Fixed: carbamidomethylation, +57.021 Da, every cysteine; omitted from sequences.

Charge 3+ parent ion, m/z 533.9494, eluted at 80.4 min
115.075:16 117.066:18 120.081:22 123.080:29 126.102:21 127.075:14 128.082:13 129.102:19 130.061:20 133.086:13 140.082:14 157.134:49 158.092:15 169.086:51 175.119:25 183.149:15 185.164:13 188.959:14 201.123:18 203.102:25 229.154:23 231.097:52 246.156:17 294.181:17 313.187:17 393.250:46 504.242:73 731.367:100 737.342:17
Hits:
* ALQLVNETGGIEEAR (prob. 90%)
Modifications: none
Formula: C67H114N20O25
Monoisotopic mass: 1598.8264 Da
Error: -0.0 ppm
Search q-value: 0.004
Species: Chlamydomonas reinhardtii
Residues whose order the peaks leave open: A1-Q3, L4-T8, G9-I11
Annotation: 157.134 [a2] | 158.092 [y1-NH3] | 175.119 [y1] | 246.156 [y2] | 313.187 [b3] | 504.242 [y4] | 731.367 [y7]

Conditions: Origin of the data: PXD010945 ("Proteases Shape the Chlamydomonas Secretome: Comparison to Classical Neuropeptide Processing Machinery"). Organism(s): Chlamydomonas reinhardtii. Sample details: material: soluble secretome of mating gametes; extract: SDS-PAGE gel slice, tryptic digest. The protease here was trypsin. Instrument used: Orbitrap Fusion.